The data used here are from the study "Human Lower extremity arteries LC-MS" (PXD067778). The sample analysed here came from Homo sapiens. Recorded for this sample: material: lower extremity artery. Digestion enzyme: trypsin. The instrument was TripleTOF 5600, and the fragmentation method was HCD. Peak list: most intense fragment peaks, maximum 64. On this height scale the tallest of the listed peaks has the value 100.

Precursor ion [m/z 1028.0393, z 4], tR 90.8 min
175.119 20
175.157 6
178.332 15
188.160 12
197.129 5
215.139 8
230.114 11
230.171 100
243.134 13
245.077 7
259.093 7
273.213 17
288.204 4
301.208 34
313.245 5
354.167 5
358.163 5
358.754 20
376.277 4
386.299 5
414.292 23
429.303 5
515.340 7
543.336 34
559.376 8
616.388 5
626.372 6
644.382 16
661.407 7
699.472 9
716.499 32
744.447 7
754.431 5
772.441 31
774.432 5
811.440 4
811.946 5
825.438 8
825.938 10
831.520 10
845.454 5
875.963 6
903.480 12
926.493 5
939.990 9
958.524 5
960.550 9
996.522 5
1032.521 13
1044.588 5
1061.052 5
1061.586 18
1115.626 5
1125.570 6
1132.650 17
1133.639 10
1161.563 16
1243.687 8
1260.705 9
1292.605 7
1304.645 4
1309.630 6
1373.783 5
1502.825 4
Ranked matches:
#1 [TMT6plex]-ALETQMEEMK[TMT6plex]TQLEELEDELQATEDAK[TMT6plex]LR (very high)
PTMs: a TMT 6/10/11-plex tag on the N-terminus, a TMT 6/10/11-plex tag on K10 and a TMT 6/10/11-plex tag on K27; Calculated monoisotopic mass: 4108.1164 Da; Precursor error: +2.8 ppm; Bonds covered: 23 of 28; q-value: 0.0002; From protein: Myosin-11 (MYH11, P35749); Order not fixed by the main ion series: L16-D18, A22-E24, A26-K27
Assigned peaks: 175.119 is y1; 288.204 is y2; 716.499 is y4; 358.754 is y4 2+; 831.520 is y5; 1132.650 is y8; 1260.705 is y9; 1373.783 is y10; 1502.825 is y11; 301.208 is b1; 414.292 is b2; 543.336 is b3; 644.382 is b4; 772.441 is b5; 903.480 is b6; 1032.521 is b7; 1161.563 is b8; 1292.605 is b9; 825.438 is b10 2+; 875.963 is b11 2+; 939.990 is b12 2+; 996.522 is b13 2+; 1061.052 is b14 2+; 1125.570 is b15 2+; 699.472 is y4-NH3; 1044.588 is y7-NH3; 1115.626 is y8-NH3; 1243.687 is y9-NH3; 626.372 is b4-H2O; 754.431 is b5-H2O; 273.213 is a1; 386.299 is a2; 515.340 is a3; 616.388 is a4; 744.447 is a5; 215.139 is internal LE-CO; 230.114 is internal TQ; 243.134 is internal LE; 245.077 is internal ED; 259.093 is internal EE; 358.163 is internal LED; 429.303 is internal AK[TMT6plex]; 230.171 is cleaved tag; 825.938 is b10 2+ isotope